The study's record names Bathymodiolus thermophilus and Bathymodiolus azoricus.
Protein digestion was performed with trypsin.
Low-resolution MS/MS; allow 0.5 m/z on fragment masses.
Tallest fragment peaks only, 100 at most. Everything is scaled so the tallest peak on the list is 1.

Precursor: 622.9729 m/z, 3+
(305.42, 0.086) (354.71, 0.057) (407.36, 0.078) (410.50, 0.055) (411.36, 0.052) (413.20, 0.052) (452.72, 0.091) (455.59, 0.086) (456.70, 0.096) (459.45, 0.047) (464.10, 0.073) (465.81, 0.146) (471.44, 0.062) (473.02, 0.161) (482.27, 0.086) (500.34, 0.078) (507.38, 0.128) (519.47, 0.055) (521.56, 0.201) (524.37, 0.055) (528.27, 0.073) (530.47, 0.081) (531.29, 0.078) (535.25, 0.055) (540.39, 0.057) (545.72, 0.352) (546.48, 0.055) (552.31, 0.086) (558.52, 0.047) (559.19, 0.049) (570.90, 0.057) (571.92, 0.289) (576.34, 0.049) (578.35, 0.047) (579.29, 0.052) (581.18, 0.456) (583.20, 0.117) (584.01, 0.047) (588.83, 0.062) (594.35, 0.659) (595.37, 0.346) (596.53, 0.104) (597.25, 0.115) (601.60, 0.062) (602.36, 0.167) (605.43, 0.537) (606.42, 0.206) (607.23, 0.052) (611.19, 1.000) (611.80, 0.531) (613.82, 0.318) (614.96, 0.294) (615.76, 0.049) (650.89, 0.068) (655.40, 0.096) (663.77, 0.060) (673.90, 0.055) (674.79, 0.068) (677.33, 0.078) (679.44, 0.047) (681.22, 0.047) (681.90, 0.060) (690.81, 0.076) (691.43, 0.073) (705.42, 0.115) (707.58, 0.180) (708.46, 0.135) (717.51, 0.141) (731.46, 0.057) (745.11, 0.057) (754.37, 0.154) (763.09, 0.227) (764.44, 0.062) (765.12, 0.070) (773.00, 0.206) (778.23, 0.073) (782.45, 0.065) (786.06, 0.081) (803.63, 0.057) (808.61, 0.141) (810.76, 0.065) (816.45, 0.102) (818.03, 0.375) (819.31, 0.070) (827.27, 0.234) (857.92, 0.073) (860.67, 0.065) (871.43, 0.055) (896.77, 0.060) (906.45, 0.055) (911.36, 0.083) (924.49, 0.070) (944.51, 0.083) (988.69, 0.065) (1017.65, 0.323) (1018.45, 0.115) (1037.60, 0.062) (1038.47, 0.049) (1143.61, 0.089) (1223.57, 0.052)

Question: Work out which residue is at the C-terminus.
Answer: K, that is, lysine.

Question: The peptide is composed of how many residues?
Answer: It has 18 residues.

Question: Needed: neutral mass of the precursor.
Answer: Mass (neutral) 1865.897 Da, computed as (m/z − 1.00728) × 3.

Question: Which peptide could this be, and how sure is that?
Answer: TIQGSNTQNDTLSTTSAK
Estimated confidence: confident, 99%

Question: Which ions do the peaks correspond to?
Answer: 305.42: y3; 473.02: b9++; 507.38: y5; 519.47: y10++; 521.56: b10-H2O++; 530.47: b10++; 571.92: b11-H2O++; 581.18: b11++; 594.35: y6; 707.58: y7; 763.09: y15++; 773.00: b15-H2O++; 808.61: y8; 816.45: b16-H2O++; 818.03: y16-H2O++; 827.27: y16++; 944.51: b9; 1037.60: y10; 1038.47: y10 iso1

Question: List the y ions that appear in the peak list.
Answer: y3, y5, y6, y7, y8, y10, y15 and y16.

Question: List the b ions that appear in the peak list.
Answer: b9, b10 and b11.

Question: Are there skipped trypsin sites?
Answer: None.

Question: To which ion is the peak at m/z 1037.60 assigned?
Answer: Assignment for m/z 1037.60: y10, i.e. the last 10 residues (NDTLSTTSAK), charge 1+.